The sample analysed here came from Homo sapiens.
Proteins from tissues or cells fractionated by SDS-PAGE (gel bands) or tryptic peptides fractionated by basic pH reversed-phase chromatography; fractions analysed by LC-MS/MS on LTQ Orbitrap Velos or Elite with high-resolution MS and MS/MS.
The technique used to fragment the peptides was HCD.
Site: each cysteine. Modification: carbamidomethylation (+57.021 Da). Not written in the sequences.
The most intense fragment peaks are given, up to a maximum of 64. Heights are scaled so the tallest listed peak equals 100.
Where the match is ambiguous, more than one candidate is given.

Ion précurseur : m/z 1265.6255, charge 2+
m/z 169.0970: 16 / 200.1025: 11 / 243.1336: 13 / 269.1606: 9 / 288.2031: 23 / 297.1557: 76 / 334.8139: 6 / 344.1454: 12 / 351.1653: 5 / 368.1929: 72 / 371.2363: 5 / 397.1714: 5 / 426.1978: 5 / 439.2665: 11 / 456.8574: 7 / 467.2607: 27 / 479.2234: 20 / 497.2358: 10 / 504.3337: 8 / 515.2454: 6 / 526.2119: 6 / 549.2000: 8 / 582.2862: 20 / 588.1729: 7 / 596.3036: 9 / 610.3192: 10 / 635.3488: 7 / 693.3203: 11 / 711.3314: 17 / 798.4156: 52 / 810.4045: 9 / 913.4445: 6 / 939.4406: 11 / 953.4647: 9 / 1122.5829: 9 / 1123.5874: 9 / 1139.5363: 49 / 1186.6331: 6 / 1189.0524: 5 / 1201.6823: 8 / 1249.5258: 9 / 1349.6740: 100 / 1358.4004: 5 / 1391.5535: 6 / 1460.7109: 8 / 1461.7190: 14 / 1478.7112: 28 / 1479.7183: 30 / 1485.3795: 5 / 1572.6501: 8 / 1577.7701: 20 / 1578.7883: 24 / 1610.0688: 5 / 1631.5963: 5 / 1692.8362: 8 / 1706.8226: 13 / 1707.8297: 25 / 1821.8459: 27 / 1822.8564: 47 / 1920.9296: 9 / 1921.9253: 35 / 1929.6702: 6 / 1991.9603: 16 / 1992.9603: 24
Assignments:
y3 +RPV: 371.2363
y5 +YT: 635.3488
y6 +Y: 798.4156
y7 +D: 913.4445
y9 +PE: 1139.5363
y11 +PL: 1349.6740
y12 +E: 1478.7112
y13 +V: 1577.7701
y14 +E: 1706.8226
y15 +D: 1821.8459
y16 +V: 1920.9296
y17 +A: 1991.9603
b2 +IE: 243.1336
b6: 610.3192
b9 +VDE: 953.4647
y12-H2O: 1460.7109
int PAQ: 297.1557
int VDE: 344.1454
int PAQA: 368.1929
int EPAQ: 426.1978
int PAQAV: 467.2607
int PAQAVD: 582.2862
y12-H2O 13C: 1461.7190
y12 13C: 1479.7183
y14 13C: 1707.8297
y15 13C: 1822.8564
y17 13C: 1992.9603
Plausible peptides:
1. IEPAQAVDEVEPLPEDYYTRPV, 0.99
PTMs: none; Theoretical neutral mass: 2529.2275 Da; Precursor error: +3.5 ppm; Intensity explained: 66%; From protein: Dynactin subunit 4 (DCTN4, Q9UJW0); Residues: 216-237; Protein's organism: Homo sapiens